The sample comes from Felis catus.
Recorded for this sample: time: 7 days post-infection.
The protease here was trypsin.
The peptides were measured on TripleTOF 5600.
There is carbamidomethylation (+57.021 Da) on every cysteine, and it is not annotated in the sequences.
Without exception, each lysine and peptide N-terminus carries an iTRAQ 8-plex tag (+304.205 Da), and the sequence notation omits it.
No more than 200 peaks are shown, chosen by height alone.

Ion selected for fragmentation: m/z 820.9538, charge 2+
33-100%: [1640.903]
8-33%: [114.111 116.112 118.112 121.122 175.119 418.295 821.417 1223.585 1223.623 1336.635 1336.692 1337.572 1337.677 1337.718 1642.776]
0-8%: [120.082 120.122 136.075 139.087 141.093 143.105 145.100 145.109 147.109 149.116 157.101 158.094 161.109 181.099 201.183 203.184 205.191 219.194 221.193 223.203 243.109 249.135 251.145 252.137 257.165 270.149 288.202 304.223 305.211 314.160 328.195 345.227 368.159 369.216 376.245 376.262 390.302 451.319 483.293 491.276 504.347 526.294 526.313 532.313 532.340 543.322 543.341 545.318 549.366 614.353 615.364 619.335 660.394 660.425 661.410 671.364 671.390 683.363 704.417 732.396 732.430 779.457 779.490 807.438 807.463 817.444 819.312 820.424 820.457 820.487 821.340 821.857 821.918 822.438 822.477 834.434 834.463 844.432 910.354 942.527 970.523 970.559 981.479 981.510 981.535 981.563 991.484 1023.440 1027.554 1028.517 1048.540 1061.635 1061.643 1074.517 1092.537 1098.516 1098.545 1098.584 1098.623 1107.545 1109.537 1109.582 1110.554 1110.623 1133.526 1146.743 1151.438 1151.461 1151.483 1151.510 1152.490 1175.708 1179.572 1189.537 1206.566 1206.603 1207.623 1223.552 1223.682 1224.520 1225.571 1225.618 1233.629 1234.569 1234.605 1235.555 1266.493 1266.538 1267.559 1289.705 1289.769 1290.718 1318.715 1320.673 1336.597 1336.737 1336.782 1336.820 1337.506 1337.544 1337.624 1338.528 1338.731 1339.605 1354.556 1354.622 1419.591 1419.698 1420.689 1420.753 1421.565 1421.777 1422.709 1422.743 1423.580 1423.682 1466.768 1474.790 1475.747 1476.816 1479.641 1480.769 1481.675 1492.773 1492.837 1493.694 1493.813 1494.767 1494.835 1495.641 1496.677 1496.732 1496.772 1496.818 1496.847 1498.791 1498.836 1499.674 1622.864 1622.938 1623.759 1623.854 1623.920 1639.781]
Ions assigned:
175.119  y1+
345.227  y3+
543.322  y5+
614.353  y6+
671.390  y7+
834.434  y8+
981.510  y9+
1109.582  y10+
1223.623  y11+
418.295  b1+
532.340  b2+
660.394  b3+
807.463  b4+
970.523  b5+
1027.554  b6+
1098.584  b7+
1466.768  b11+
158.094  y1-NH3+
257.165  y2-NH3+
328.195  y3-NH3+
526.294  y5-NH3+
1092.537  y10-NH3+
1206.603  y11-NH3+
390.302  a1+
504.347  a2+
942.527  a5+
1640.903  prec+
368.159  internal-FYG
136.075  immonium Y
305.211  cleaved tag
114.111  reporter
116.112  reporter
118.112  reporter
120.122  reporter
121.122  reporter
Candidate sequences:
1. INQFYGAPTAVR | 99%
Chemical formula: C68[13C]7H117N20[15N]O20; Monoisotopic mass: 1639.8989 Da; Intensity explained: 43%; Protein match: Acetyl-coenzyme A synthetase (ACSS1, A0ABI7VY41); Residues the ladder does not order: P8-T9, A10-V11